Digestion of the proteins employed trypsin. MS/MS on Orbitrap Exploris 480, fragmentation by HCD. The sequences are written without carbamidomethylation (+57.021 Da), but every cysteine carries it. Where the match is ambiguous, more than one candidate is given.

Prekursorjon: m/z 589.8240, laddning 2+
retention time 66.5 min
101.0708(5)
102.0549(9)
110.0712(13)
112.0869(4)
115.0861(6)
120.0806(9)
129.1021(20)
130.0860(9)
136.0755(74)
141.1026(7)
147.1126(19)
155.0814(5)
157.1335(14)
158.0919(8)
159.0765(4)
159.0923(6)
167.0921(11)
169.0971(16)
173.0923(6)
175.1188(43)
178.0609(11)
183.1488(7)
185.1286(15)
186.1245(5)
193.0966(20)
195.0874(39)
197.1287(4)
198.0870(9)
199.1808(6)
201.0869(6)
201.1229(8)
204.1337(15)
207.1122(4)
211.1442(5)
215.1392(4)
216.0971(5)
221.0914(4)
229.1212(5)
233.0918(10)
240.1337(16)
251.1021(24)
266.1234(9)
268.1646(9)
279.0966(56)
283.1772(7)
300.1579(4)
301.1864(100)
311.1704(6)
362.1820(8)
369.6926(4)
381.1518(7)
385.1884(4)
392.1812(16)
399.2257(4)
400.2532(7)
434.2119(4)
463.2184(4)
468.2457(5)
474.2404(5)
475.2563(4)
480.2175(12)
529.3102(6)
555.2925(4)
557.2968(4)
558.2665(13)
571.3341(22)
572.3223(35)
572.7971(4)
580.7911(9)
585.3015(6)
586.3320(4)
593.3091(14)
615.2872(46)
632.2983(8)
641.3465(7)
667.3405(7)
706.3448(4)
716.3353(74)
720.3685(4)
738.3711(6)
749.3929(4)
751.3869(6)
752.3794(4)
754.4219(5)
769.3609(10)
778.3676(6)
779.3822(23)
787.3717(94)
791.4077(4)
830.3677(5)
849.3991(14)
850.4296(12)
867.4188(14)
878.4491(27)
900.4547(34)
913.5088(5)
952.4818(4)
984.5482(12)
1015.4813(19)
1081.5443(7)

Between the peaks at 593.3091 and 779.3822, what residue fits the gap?
The gap comes to 186.0731. The residue that fits is tryptophan (W), residue mass 186.0793.

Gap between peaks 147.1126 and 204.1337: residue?
Between the peaks lies a gap of 57.0211, matching glycine (G), for which the residue mass is 57.0215.

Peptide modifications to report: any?
None to report.

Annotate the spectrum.
147.1126 (y1) | 204.1337 (y2) | 301.1864 (y3) | 400.2532 (y4) | 586.3320 (y5) | 913.5088 (y8) | 984.5482 (y9) | 195.0874 (b2) | 266.1234 (b3) | 381.1518 (b4) | 480.2175 (b5) | 593.3091 (b6) | 779.3822 (b7) | 878.4491 (b8) | 129.1021 (y1-H2O) | 130.0860 (y1-NH3) | 186.1245 (y2-H2O) | 283.1772 (y3-H2O) | 167.0921 (a2) | 751.3869 (a7) | 399.2257 (ADVL internal) | 110.0712 (H immonium) | 159.0923 (W immonium)

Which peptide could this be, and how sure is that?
{"GHADVLWVPGK": 0.90}
Probably co-isolated: YDIATGGYYR, charge 2, m/z 589.78; its peaks: 175.1188 (y1) | 279.0966 (b2) | 392.1812 (b3) | 463.2184 (b4) | 558.2665 (y4) | 615.2872 (y5) | 716.3353 (y6) | 787.3717 (y7) | 900.4547 (y8) | 1015.4813 (y9)